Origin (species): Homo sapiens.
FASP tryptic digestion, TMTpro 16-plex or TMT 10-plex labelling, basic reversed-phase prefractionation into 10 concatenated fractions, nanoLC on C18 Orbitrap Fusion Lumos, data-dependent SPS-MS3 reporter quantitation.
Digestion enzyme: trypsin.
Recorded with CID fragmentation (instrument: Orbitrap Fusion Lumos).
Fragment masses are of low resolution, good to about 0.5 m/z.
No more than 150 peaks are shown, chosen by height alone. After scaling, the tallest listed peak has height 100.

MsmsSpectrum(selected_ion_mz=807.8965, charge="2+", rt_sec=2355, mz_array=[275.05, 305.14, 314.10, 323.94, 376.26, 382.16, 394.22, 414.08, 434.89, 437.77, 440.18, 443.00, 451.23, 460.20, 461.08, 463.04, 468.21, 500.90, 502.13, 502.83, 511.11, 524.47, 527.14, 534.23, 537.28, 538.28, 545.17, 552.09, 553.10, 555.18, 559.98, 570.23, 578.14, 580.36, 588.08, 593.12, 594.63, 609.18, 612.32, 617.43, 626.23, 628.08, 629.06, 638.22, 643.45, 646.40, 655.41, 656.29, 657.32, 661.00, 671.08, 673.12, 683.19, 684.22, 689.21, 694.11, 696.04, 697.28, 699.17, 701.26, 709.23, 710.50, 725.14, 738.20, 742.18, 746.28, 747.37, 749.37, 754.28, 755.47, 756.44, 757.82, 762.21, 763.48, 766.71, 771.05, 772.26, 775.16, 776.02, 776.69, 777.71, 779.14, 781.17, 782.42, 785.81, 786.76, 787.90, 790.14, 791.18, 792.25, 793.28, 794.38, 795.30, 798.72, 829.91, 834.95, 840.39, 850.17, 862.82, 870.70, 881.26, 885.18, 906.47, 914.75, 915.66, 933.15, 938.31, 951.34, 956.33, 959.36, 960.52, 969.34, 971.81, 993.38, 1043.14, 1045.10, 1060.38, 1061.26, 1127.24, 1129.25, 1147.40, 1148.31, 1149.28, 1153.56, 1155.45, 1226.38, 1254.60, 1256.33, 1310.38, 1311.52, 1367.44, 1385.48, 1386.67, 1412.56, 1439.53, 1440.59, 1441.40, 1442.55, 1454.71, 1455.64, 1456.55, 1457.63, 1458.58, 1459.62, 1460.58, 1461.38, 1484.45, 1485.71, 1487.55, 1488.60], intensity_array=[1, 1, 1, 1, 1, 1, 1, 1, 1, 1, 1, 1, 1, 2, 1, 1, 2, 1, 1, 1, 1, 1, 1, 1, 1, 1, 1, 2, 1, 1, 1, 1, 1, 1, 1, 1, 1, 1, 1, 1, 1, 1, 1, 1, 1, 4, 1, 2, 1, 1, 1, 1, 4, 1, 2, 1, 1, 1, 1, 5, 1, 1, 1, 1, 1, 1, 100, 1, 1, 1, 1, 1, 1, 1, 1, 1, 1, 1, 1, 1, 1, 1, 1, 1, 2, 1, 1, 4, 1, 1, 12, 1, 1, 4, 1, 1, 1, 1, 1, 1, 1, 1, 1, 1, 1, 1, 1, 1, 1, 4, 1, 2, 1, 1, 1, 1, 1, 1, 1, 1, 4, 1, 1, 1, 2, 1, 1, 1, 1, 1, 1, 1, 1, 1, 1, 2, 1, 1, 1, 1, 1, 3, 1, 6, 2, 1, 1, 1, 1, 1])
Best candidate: [+304.2071]-YSTPSEGEVGER [fairly confident, 90%]
PTMs: a TMTpro tag on the N-terminus; Chemical formula: C62[13C]7H108N16[15N]2O26; Precursor error: -4.5 ppm; Bonds covered: 4 of 11; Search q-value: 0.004; Measured neutral mass: 1613.778 Da
Annotation: y6 (646.40); parent-H2O++ (798.72); y11 (1147.40); y9 (959.36); b1 (468.21); b3 (656.29); b8 (1155.45); b6 (969.34); y9 M+1 (960.52); y11 M+1 (1148.31); b3 M+1 (657.32)